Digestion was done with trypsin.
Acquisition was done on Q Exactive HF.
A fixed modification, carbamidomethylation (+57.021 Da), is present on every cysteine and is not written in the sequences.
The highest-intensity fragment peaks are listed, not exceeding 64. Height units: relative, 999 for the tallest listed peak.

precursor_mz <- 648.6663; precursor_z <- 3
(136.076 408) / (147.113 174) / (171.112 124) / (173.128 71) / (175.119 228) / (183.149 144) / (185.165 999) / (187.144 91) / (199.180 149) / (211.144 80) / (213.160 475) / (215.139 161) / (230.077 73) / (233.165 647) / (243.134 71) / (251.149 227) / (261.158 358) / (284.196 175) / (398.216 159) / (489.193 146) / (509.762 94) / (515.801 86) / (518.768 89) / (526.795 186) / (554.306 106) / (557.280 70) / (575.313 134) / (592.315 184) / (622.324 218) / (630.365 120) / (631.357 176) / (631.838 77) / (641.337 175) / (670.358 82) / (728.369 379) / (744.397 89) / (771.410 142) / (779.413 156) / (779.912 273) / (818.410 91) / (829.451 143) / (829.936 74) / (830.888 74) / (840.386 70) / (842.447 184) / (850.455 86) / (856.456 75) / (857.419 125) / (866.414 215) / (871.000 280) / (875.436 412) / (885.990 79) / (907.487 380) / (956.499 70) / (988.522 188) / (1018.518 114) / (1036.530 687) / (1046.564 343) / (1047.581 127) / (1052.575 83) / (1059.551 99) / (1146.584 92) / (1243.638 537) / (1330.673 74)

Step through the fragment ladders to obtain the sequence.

Given a precursor m/z of 648.6663 and a charge of 3+, the neutral mass equals 1942.977 Da.

y series read C-terminus first; origin at water plus a proton (19.018):
y1 147.113: +128.095 = K
y2 261.158: +114.045 = N
y3 398.216: +137.058 = H
y? 554.306: +156.090 = a gap that fits R, or G + V (order open)
y? 641.337: +87.031 = S
y? 728.369: +87.032 = S
y? 875.436: +147.067 = F
y? 988.522: +113.086 = L/I
y? 1059.551: +71.029 = A
y? 1146.584: +87.033 = S
y? 1243.638: +97.054 = P
y? 1330.673: +87.035 = S
Remaining mass between the last y ion and MH+: 613.31 = a gap that this step does not resolve

We read the b series from the N-terminus, starting from a proton (1.007):
b2 213.160: +212.153 = a gap that fits L/I + V (order open)
b3 284.196: +71.036 = A

The complement of y 1330.673 lies 330.12 from b 284.196: a gap that this step does not resolve

Putting the steps together: {212.153}A{330.12}SPSALFSS{156.090}HNK. This is not a full sequence. L is written for L/I.

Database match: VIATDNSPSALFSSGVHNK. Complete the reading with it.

212.153 Da is VI, whose residues add up to 212.152.
330.12 Da is TDN, whose residues add up to 330.118.
156.090 Da is GV, whose residues add up to 156.090.
The whole peptide comes to 1942.975 Da, against 1942.977 measured.

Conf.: 99%
Ions assigned: y1 (147.113); a2 (185.165); b2 (213.160); internal-DN (230.077); y2 (261.158); b3 (284.196); y3 (398.216); y5 (554.306); y12 2+ (622.324); y6 (641.337); y7 (728.369); y8-H2O (857.419); y17 2+ (866.414); y8 (875.436); y9 (988.522); y10 (1059.551); y11 (1146.584); y12 (1243.638); y13 (1330.673)